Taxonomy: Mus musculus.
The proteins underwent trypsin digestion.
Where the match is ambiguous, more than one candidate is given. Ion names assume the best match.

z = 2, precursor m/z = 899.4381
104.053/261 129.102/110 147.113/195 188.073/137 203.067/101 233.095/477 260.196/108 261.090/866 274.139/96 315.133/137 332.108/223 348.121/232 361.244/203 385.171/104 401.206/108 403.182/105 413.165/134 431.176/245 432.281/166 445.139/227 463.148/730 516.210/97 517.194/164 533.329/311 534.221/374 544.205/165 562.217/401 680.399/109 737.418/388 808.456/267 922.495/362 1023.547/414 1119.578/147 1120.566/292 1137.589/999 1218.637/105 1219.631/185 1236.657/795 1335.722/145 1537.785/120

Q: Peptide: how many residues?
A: A total of 17 residues.

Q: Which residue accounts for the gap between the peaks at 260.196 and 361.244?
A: Subtraction gives 101.048, which matches the residue mass of threonine (T) (101.048).

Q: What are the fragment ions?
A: 104.053 = imm(M) | 129.102 = y1-H2O | 147.113 = y1 | 203.067 = SD internal | 233.095 = a2 | 260.196 = y2 | 261.090 = b2 | 274.139 = TAT internal | 332.108 = ESD internal | 348.121 = b3 | 361.244 = y3 | 431.176 = ESDV internal | 432.281 = y4 | 445.139 = b4-H2O | 463.148 = b4 | 533.329 = y5 | 534.221 = a5 | 544.205 = b5-H2O | 562.217 = b5 | 680.399 = y6 | 737.418 = y7 | 808.456 = y8 | 922.495 = y9 | 1023.547 = y10 | 1119.578 = y11-H2O | 1120.566 = y11-NH3 | 1137.589 = y11 | 1218.637 = y12-H2O | 1219.631 = y12-NH3 | 1236.657 = y12 | 1335.722 = y13 | 1537.785 = y15

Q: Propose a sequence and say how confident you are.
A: MESDVVNTNAGFTATLK
Reliability: 99%

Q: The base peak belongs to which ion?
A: m/z: 1137.589 | Ion: y11 | Description: the last 11 residues (NTNAGFTATLK), charge 1+

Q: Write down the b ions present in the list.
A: b2, b3, b4 and b5.

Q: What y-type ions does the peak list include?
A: y1, y2, y3, y4, y5, y6, y7, y8, y9, y10, y11, y12, y13 and y15.

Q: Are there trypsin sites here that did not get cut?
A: Missed sites: 0.